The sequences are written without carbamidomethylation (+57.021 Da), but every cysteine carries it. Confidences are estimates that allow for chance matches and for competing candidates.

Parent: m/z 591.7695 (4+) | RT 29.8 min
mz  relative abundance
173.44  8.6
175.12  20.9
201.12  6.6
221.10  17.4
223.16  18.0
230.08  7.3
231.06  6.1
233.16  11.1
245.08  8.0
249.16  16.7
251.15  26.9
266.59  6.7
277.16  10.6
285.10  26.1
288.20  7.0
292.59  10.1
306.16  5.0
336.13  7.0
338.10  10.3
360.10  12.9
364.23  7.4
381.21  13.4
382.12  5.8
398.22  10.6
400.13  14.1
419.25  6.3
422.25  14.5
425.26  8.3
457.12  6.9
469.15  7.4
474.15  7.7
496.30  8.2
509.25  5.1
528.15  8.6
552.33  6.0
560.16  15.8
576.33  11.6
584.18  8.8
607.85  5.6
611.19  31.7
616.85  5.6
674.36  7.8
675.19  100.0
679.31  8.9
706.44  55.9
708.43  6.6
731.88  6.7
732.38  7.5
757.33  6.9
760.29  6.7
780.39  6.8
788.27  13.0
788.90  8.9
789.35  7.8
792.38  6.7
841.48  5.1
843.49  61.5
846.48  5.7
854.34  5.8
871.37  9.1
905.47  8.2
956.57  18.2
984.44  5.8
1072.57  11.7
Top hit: M[+15.9949]HDCDINDDEFLHLPAHLR, 99%
Chemical formula: C100H150N30O33S2
Precursor error: +2.8 ppm
Intensity explained: 72%
Bonds covered: 15 of 18
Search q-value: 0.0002
Protein match: Mitochondrial import inner membrane translocase subunit Tim29 (Timm29, Q8BGX2)
Protein positions: 185-203
Taxon: Mus musculus
Order not shown by the fragments: M1-H2, F11-L12, L14-P15
Peaks accounted for:
y1 175.12
b2-CH4SO 221.10
int LH-CO 223.16
int ND 230.08
int DD 231.06
int DE 245.08
int LH 251.15
b2 285.10
y2 288.20
int PAH 306.16
b3-CH4SO 336.13
b5++ 338.10
int DDE 360.10
int LHL 364.23
b3-H2O 382.12
int FLH 398.22
b3 400.13
y7++ 422.25
y3 425.26
int NDDE 474.15
y4 496.30
int HDCD 528.15
y9++ 552.33
b4 560.16
y5-NH3 576.33
y10-H2O++ 607.85
b5-CH4SO 611.19
y10++ 616.85
y11++ 674.36
b5 675.19
y6 706.44
y12++ 731.88
y12++ 13C 732.38
y13-NH3++ 780.39
b6 788.27
y13++ 788.90
y7 843.49

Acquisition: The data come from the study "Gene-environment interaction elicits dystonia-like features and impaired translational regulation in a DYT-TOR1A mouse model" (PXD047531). Sample from Mus musculus. The sample: material: cerebral cortex; treatment: naive (no nerve injury); fraction: 5. Proteolysis: trypsin. The fragmentation method was HCD, and the measurements were made on Orbitrap Fusion.